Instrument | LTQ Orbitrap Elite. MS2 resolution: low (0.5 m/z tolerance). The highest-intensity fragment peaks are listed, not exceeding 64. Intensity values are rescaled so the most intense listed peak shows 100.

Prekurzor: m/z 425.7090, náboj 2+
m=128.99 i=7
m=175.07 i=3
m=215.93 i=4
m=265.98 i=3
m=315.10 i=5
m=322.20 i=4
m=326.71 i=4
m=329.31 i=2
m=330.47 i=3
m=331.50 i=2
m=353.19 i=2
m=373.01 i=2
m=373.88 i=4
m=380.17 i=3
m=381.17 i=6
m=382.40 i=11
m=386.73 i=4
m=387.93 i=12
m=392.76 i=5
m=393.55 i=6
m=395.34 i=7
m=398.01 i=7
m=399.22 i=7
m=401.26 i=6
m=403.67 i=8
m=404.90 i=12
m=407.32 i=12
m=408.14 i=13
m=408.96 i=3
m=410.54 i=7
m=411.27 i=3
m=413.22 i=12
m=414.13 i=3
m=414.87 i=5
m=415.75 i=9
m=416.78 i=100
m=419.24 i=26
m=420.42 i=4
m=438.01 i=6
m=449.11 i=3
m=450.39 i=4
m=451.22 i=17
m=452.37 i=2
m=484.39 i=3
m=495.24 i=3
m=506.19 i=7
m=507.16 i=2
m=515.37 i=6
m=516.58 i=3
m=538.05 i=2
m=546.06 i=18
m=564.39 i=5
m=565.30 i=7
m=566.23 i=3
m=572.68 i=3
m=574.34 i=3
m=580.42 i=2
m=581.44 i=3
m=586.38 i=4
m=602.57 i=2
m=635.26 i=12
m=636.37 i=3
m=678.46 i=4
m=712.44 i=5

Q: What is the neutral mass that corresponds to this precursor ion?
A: That works out to 849.403 Da: (m/z − 1.00728) × 2.

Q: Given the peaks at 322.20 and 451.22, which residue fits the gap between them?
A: The peaks are 129.02 apart, matching glutamate (E) with residue mass 129.04.

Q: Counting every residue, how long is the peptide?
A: Residues: 7.

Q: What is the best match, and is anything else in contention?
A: EAKAEM[Oxidation]R, 0.90

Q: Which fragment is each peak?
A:
- prec-H2O++, 416.78
- y3, 451.22
- b4-H2O, 382.40
- y2, 322.20
- y1, 175.07
- y3 isotope, 452.37
- b3, 329.31

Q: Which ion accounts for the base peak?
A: What appears at m/z 416.78 is prec-H2O++, namely the whole peptide after loss of water.

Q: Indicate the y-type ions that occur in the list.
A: y1, y2 and y3.

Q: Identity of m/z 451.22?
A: The signal at m/z 451.22 is annotated y3: the last 3 residues (EMR), charge 1+.